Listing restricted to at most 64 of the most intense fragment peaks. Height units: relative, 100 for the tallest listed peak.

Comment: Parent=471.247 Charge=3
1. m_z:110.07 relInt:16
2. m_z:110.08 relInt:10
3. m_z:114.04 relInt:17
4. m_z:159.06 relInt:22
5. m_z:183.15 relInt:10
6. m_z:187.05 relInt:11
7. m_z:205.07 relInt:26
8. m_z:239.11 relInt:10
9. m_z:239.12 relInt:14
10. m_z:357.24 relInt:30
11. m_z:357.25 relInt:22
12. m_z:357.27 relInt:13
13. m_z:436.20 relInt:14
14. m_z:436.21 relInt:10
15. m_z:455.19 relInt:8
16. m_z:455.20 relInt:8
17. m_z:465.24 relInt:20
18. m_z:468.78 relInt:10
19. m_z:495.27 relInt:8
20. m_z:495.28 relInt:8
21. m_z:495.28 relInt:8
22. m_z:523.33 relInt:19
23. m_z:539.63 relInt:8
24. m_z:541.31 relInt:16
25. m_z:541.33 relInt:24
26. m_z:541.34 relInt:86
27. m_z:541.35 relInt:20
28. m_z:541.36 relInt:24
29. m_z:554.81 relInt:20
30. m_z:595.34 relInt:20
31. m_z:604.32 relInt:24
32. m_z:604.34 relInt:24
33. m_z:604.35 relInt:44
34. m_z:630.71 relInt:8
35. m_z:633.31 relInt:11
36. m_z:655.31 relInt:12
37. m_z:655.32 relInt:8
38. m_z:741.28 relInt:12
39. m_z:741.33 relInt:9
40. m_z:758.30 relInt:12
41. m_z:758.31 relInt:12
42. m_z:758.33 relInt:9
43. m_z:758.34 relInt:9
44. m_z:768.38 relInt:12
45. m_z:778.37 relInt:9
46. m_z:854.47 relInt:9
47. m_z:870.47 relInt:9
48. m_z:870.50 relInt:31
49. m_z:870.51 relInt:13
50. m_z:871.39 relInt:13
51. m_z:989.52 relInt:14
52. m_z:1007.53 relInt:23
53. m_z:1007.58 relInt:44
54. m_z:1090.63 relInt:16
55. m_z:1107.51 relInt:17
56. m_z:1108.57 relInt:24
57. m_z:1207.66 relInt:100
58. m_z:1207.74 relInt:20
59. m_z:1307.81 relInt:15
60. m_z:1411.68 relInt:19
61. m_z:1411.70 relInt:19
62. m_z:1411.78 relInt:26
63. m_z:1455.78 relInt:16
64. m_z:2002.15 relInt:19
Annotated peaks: 357.25 y3; 541.34 y5; 870.50 y8; 1007.53 y9; 1108.57 y10; 554.81 y10++; 1207.66 y11; 604.34 y11++; 205.07 b2; 758.31 b7; 871.39 b8; 436.20 b8++; 633.31 b12++; 523.33 y5-H2O; 989.52 y9-H2O; 495.28 y9-H2O++; 1090.63 y10-H2O; 595.34 y11-H2O++; 187.05 b2-H2O; 465.24 prec-H2O+++; 455.19 THTD internal; 110.07 imm(H)
Sequences that fit:
#1 CTVTHTDLPSPLK: 99%
Modified residues: none
Calculated mass: 1410.7177 Da
Bond coverage: 8 of 12
Neutral mass: 1410.719 Da

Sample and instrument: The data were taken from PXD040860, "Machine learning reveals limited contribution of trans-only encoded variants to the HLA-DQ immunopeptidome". The sample comes from Homo sapiens. Conditions of this sample: run type: fraction series; strain: IHW09093; material: HLA-homozygous B lymphoblastoid cells; medium: RPMI with 15% fetal bovine serum and sodium pyruvate; extract: HLA-DQ-bound peptides (SPVL3 antibody affinity eluate); fraction: RP-HPLC fraction 22. These peptides were analyzed without prior protease digestion. Instrument: TripleTOF 5600.